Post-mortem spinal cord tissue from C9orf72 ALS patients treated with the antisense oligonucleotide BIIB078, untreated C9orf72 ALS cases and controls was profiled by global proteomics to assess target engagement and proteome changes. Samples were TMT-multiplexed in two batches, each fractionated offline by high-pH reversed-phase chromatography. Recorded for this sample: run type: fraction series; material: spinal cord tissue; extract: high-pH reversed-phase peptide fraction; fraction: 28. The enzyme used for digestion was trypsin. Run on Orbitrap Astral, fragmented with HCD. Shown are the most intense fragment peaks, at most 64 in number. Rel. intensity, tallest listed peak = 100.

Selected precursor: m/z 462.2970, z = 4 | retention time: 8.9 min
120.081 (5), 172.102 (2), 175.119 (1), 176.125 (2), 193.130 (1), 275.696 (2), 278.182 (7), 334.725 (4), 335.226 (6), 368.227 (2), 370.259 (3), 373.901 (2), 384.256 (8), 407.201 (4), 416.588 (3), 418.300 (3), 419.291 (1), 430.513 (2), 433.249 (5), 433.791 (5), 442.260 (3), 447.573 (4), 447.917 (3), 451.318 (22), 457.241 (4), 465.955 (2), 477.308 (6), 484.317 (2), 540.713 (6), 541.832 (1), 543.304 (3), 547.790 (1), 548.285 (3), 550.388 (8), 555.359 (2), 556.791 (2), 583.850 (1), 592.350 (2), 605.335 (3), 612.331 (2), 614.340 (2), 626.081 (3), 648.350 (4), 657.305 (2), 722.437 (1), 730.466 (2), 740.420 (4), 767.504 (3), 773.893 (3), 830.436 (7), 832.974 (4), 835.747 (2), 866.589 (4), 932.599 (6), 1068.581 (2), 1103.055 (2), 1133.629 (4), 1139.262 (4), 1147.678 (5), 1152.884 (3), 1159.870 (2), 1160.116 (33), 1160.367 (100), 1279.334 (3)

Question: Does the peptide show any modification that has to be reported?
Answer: Yes, as follows: a TMTpro tag on the N-terminus and a TMTpro tag on K11.

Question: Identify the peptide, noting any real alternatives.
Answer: (tmtpro)-LHIVVSETLVK(tmtpro)
P(correct): 0.99
Other possibilities: none

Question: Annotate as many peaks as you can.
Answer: [(451.318, "y1"), (550.388, "y2"), (275.696, "y2++"), (418.300, "b1"), (555.359, "b2"), (278.182, "b2++"), (334.725, "b3++"), (767.504, "b4"), (384.256, "b4++"), (866.589, "b5"), (433.791, "b5++"), (477.308, "b6++"), (541.832, "b7++"), (592.350, "b8++")]

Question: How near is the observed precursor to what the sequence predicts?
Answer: The theoretical m/z is 462.2969, which gives an error of +0.2 ppm.

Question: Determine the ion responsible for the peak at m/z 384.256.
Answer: m/z 384.256 is due to b4++, that is, the first 4 residues (LHIV), charge 2+.

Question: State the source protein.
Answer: Collagen alpha-1(XIV) chain (COL14A1, Q05707), residues 1360 to 1370.

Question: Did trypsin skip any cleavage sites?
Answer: No.